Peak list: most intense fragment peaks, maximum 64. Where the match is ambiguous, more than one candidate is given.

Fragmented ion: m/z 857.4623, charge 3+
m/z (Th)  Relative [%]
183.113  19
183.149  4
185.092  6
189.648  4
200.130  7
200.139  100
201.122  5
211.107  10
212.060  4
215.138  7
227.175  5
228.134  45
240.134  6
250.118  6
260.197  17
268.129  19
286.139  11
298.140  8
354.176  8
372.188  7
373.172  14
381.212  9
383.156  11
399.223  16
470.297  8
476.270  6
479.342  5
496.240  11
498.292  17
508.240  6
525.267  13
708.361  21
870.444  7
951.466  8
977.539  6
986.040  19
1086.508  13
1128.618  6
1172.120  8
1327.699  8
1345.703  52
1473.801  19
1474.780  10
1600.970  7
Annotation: 183.113 int LS-H2O, 185.092 int PS, 200.139 a2, 201.122 int LS, 211.107 b2-NH3, 215.138 int TL, 227.175 int LI, 228.134 b2, 260.197 y2, 286.139 int GID, 298.140 b3-NH3, 354.176 b4-H2O, 372.188 b4, 373.172 int SGID, 399.223 int PSTL, 476.270 y4, 498.292 int PSTLV, 525.267 int PAENL, 708.361 y6, 977.539 y18-NH3 2+, 986.040 y18 2+, 1128.618 y21 2+, 1172.120 y22 2+, 1327.699 y12-H2O, 1345.703 y12, 1473.801 y13
Proposed peptide: NLSGIDPSTLVKPAENLITMTDIK, probability 0.90
Modified residues: none
Monoisotopic mass: 2569.3673 Da
Mass error: -0.9 ppm
Bond coverage: 9 of 23
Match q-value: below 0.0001
Protein match: Phosphoglucomutase/phosphomannomutase family protein (CT0279, Q8KFP3)
Location: 132-155
Species: Chlorobaculum tepidum
Order not fixed by the main ion series: N1-L2, I5-D6, P7-V11, P13-I18, T19-M20, T21-D22, I23-K24

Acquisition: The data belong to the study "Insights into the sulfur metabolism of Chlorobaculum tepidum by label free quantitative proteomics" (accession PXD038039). Sample: Chlorobaculum tepidum TLS. Recorded for this sample: material: whole cell lysate; time: 40 hours post incubation. The protein sample was treated with trypsin for digestion. Fragmentation = HCD.